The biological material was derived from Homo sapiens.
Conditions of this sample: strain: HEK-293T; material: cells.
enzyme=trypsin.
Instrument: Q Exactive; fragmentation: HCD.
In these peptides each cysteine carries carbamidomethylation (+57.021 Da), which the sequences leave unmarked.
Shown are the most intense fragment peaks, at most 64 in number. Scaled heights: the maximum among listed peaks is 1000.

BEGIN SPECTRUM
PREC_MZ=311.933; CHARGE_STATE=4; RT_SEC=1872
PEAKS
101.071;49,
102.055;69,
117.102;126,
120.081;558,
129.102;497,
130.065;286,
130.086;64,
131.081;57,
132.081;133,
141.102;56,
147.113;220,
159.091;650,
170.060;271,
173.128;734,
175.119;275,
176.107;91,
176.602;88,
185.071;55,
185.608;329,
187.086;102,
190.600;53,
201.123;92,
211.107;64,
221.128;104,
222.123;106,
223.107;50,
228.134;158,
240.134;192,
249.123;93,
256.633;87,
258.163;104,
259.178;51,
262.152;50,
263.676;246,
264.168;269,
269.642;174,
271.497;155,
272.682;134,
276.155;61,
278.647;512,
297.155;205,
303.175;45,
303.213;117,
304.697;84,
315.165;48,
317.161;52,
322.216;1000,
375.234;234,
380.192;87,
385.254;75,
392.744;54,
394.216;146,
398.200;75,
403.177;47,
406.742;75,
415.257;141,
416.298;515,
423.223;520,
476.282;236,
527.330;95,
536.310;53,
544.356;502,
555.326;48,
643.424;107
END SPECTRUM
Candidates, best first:
1. EKGTWVQLKR 99%
Molecular formula: C56H93N17O15
Share of listed intensity explained: 38%
Bond coverage: 7 of 9
Organism: Homo sapiens
Residues the ladder does not order: E1-G3
Fragment assignments:
mz,ion
101.071,immonium Q
102.055,a1+
159.091,immonium W
175.119,y1+
240.134,b2-H2O+
264.168,y4-NH3++
272.682,y4++
297.155,b3-H2O+
303.213,y2+
315.165,b3+
322.216,y5++
398.200,b4-H2O+
406.742,y6-NH3++
415.257,y6++
416.298,y3+
527.330,y4-NH3+
544.356,y4+
643.424,y5+